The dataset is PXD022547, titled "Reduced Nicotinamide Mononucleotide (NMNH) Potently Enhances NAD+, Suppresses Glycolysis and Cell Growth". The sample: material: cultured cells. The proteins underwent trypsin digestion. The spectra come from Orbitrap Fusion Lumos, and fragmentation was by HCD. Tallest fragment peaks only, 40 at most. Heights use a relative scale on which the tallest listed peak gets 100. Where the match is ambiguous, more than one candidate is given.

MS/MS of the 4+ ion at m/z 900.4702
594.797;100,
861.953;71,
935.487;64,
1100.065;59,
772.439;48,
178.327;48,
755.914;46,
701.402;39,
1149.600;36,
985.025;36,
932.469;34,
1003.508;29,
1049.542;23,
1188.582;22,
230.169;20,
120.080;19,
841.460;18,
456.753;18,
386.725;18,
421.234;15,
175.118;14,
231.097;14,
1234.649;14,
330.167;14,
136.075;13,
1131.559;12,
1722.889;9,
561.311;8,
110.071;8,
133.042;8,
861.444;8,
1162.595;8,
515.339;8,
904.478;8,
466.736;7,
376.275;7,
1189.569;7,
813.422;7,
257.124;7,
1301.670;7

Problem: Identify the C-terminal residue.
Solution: Arginine, R.

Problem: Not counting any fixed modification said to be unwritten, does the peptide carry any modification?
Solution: Yes - a TMT 6/10/11-plex tag on the N-terminus, carbamidomethylation on C7 and a TMT 6/10/11-plex tag on K23.

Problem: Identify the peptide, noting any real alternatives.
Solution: (tmt)-LTAGEAC(cam)AQGLVTEVFPDSTFQK(tmt)EVWTR
Estimated confidence: near certain, 99%

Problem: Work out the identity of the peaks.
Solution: 120.080 (imm F) | 133.042 (imm C(cam)) | 175.118 (y1) | 230.169 (whole tag) | 231.097 (int TE) | 257.124 (int AQG) | 330.167 (int VTE) | 515.339 (b3) | 561.311 (y4) | 701.402 (b5) | 755.914 (y10^2) | 772.439 (b6) | 813.422 (y11^2) | 861.953 (y12^2) | 904.478 (a7) | 932.469 (b7) | 935.487 (y13^2) | 985.025 (y14^2) | 1003.508 (b8) | 1049.542 (y15^2) | 1100.065 (y16^2) | 1131.559 (b9) | 1149.600 (y17^2) | 1188.582 (b10) | 1234.649 (y19^2) | 1301.670 (b11) | 1722.889 (y12)

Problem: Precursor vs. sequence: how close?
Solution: Taking 900.4709 as the calculated m/z, the error equals -0.7 ppm.

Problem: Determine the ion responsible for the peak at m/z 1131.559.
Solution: m/z 1131.559 corresponds to b9, i.e. the first 9 residues (LTAGEACAQ), charge 1+.

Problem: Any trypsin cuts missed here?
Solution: 1: after K23.